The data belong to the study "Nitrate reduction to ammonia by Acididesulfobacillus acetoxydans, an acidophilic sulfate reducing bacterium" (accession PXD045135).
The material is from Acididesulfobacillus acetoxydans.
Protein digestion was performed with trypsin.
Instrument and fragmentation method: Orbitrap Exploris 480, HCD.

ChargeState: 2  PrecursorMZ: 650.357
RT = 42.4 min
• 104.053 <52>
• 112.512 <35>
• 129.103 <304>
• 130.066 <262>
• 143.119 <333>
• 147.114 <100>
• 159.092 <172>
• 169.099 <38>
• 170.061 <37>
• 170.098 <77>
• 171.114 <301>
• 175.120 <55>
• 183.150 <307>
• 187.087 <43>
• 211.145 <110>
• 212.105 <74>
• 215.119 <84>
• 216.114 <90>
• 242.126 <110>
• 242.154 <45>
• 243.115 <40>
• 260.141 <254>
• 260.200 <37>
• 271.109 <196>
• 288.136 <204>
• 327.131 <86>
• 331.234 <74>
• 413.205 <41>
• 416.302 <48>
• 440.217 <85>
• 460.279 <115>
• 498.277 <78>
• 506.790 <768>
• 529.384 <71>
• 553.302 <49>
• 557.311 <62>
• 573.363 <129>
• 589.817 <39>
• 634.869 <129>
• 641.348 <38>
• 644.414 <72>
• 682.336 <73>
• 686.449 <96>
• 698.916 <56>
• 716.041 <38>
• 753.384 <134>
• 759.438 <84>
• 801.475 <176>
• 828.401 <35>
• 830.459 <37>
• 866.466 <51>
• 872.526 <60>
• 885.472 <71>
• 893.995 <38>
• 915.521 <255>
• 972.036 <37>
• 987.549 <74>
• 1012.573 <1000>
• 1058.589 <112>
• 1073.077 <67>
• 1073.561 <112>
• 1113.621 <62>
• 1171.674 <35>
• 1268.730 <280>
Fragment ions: 129.103 is y1-18 | 147.114 is y1 | 159.092 is immonium W | 212.105 is PN internal | 260.141 is a2 | 260.200 is y2 | 288.136 is b2 | 327.131 is PND internal | 331.234 is y3 | 440.217 is PNDL internal | 460.279 is y4 | 498.277 is y9-17(2+) | 506.790 is y9(2+) | 553.302 is PNDLL internal | 557.311 is y10(2+) | 573.363 is y5 | 641.348 is precursor-18(2+) | 686.449 is y6 | 801.475 is y7 | 915.521 is y8 | 1012.573 is y9 | 1113.621 is y10
Ranking:
1) WTPNDLLEALK, 99%
Modifications: none | Share of listed intensity explained: 51% | Cleavages seen: 10 of 10 | From protein: Protein FixC (DEACI_2543, A0A8S0VXG4) | Observed mass: 1298.699 Da | Residues the ladder does not order: none
Likely also present: GLAPLSDGVQMMKPIADLDDLLKR, 4+, precursor 649.86. Ions: 171.114 is b2 | 175.120 is y1 | 242.154 is b3 | 416.302 is y3 | 529.384 is y4 | 644.414 is y5 | 759.438 is y6 | 872.526 is y7 | 987.549 is y8 | 1058.589 is y9 | 1171.674 is y10 | 1268.730 is y11